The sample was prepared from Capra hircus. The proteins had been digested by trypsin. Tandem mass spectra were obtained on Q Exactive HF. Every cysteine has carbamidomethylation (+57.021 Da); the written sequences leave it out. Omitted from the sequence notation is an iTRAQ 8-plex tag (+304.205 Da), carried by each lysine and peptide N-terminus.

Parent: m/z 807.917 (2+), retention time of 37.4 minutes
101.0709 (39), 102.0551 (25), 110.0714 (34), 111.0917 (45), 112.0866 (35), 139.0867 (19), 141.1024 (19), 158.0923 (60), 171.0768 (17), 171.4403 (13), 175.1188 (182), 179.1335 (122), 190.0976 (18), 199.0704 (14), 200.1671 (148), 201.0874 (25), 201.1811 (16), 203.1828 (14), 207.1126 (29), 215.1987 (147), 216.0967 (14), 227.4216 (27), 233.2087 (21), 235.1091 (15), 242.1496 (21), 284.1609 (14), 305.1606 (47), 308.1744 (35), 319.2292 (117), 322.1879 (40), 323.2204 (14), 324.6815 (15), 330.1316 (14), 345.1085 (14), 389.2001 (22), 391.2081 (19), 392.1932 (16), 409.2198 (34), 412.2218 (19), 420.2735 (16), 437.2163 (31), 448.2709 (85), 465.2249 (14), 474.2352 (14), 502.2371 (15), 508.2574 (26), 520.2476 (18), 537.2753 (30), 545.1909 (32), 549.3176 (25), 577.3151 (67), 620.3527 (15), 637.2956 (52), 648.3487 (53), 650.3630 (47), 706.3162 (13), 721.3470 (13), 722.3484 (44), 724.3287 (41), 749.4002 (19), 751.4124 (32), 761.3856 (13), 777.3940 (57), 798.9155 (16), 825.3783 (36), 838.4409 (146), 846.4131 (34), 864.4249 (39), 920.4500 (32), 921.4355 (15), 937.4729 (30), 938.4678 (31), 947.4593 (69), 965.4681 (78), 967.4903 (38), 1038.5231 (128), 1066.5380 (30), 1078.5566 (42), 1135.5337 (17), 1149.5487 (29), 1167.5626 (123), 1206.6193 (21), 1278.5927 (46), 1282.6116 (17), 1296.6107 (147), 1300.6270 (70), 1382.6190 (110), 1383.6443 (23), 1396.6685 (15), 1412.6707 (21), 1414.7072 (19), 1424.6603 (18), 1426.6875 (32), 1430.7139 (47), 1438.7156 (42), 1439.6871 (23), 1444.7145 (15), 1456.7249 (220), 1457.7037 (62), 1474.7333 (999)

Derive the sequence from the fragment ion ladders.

The uncharged mass of the precursor at m/z 807.917 (2+) is 1613.819 Da.

y series, C-terminal residue first, counted from water plus a proton (19.018):
y1 175.1188: +156.1010 = R
y2 322.1879: +147.0691 = F
y3 409.2198: +87.0319 = S
y4 537.2753: +128.0555 = Q
y5 650.3630: +113.0877 = L/I
y6 751.4124: +101.0494 = T
y7 838.4409: +87.0285 = S
y8 967.4903: +129.0494 = E
y9 1038.5231: +71.0328 = A
y10 1167.5626: +129.0395 = E
From the last y ion to the whole peptide (MH+): 447.26 = E(+14.02) with the terminal +304.21

b-ion series, N-terminus onward, starting at 1.007 (a proton):
b1 448.2709: +447.2636 = E(+14.02) with the terminal +304.21
b2 577.3151: +129.0442 = E
b3 648.3487: +71.0336 = A
b4 777.3940: +129.0453 = E
b5 864.4249: +87.0309 = S
b6 965.4681: +101.0432 = T
b7 1078.5566: +113.0885 = L/I
b8 1206.6193: +128.0627 = Q
Step from the final b ion to the whole peptide (MH+ - H2O): 390.20 = residues not identified by this step

The matched peptide reads E(+14.02)EAESTLQSFR and has a calculated mass of 1613.820 Da. These steps cannot tell L from I.

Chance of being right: 0.90
Explained peaks:
101.07 → imm. Q
102.06 → imm. E
112.09 → imm. R-NH3
158.09 → y1-NH3
175.12 → y1
305.16 → y2-NH3
322.19 → y2
330.13 → EAE internal
391.21 → y3-H2O
392.19 → y3-NH3
409.22 → y3
420.27 → a1
448.27 → b1
520.25 → y4-NH3
537.28 → y4
549.32 → a2
577.32 → b2
620.35 → a3
648.35 → b3
650.36 → y5
749.40 → a4
751.41 → y6
777.39 → b4
798.92 → p-H2O^2+
838.44 → y7
846.41 → b5-H2O
864.42 → b5
937.47 → a6
938.47 → a6 M+1
947.46 → b6-H2O
965.47 → b6
967.49 → y8
1038.52 → y9
1078.56 → b7
1149.55 → y10-H2O
1167.56 → y10
1206.62 → b8